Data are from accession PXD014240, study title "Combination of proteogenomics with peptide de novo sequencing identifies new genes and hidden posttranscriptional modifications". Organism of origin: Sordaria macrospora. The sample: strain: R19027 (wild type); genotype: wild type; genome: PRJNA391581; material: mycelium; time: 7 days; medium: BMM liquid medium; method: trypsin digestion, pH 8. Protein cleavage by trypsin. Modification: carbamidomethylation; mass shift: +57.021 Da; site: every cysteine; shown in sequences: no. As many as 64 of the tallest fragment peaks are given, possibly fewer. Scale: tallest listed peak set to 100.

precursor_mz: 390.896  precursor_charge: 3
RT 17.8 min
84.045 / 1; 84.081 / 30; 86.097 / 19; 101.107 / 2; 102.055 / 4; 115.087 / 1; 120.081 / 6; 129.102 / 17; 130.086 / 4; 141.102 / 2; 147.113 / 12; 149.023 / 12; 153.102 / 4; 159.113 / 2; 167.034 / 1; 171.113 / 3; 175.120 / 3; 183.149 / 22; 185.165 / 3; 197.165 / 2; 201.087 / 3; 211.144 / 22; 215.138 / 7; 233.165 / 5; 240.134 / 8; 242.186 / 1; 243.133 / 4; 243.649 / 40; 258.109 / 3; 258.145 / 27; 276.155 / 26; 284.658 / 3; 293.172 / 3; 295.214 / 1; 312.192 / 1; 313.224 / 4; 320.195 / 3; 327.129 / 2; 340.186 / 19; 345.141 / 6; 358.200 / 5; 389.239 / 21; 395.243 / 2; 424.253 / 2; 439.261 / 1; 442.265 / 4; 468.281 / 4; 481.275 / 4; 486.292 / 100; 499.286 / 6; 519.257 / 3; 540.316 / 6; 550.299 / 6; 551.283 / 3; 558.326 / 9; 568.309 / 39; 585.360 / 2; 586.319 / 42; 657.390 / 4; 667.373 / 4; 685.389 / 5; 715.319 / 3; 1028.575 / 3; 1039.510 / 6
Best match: KLAEGSVPLEK (prob. 0.99)
Formula: C52H91N13O17
Matched intensity: 84%
Bonds covered: 9 of 10
Species: Sordaria macrospora
Measured neutral mass: 1169.666 Da
Fragment matches: 84.05 E-H2O immonium, 84.08 K-NH3 immonium, 86.10 L/I immonium, 101.11 a1+, 102.06 E immonium, 129.10 y1-H2O+, 130.09 y1-NH3+, 147.11 y1+, 183.15 internal PL-CO, 201.09 internal AE, 211.14 internal PL, 215.14 internal LE-CO, 242.19 b2+, 243.13 internal LE, 243.65 y4++, 258.11 internal AEG, 258.15 y2-H2O+, 276.16 y2+, 284.66 b6-H2O++, 295.21 b3-H2O+, 313.22 b3+, 340.19 internal PLE, 345.14 internal AEGS, 389.24 y3+, 424.25 b4-H2O+, 439.26 b9-H2O++, 442.27 b4+, 468.28 y4-H2O+, 481.28 b5-H2O+, 486.29 y4+, 499.29 b5+, 558.33 a6+, 568.31 b6-H2O+, 585.36 y5+, 586.32 b6+, 657.39 a7+, 667.37 b7-H2O+, 685.39 b7+